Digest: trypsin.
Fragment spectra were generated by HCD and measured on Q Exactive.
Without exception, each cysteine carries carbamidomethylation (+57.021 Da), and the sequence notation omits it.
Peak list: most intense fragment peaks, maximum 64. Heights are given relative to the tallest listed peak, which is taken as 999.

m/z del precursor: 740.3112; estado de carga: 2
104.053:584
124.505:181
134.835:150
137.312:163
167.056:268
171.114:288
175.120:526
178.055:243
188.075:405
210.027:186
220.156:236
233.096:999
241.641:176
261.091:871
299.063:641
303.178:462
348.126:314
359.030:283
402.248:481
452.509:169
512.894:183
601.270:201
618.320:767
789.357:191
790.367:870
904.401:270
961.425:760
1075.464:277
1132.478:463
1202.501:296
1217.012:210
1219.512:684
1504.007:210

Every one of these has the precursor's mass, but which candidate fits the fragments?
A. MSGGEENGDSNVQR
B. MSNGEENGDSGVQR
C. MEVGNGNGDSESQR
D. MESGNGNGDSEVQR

Pick D, MESGNGNGDSEVQR.

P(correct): 0.99
Assignments: 104.053: imm. M, 175.120: y1+, 233.096: a2+, 261.091: b2+, 303.178: y2+, 348.126: b3+, 402.248: y3+, 601.270: y12-H2O++, 618.320: y5+, 790.367: y7+, 904.401: y8+, 961.425: y9+, 1075.464: y10+, 1132.478: y11+, 1202.501: y12-NH3+, 1219.512: y12+